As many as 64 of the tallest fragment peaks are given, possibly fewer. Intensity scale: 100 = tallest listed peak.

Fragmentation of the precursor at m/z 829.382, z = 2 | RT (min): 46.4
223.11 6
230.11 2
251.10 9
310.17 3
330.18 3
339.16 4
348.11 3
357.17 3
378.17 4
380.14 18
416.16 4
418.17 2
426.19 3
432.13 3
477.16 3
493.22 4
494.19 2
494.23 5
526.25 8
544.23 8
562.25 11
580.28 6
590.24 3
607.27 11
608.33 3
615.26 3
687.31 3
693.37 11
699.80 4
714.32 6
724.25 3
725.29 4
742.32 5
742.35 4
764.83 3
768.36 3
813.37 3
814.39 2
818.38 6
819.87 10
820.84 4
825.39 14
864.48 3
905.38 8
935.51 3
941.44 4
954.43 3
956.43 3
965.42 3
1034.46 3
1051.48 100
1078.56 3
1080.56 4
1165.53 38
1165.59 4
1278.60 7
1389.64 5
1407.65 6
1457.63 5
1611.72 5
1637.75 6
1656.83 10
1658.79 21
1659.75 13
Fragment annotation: 310.17 -> y2 +YK, 608.33 -> y5 +QGI, 768.36 -> y6 +C(+57.02), 825.39 -> y7 +G, 954.43 -> y8 +E, 1051.48 -> y9 +P, 526.25 -> y9^2, 1165.53 -> y10 +N, 1278.60 -> y11 +L, 1407.65 -> y12 +E, 251.10 -> b2 +SY, 380.14 -> b3 +E, 493.22 -> b4 +L, 607.27 -> b5 +N, 1034.46 -> y9-17, 1389.64 -> y12-18, 590.24 -> b5-17, 223.11 -> a2, 357.17 -> internal ELN
What it could be: {"SYELNPEGC(+57.02)QGIYK": "confident, 99%"}
Elemental formula: C72H108N18O25S
Bond coverage: 9 of 13
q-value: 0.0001
Neutral mass: 1656.749 Da

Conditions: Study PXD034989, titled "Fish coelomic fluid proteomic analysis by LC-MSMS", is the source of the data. Proteolysis: trypsin. Acquired on timsTOF Pro.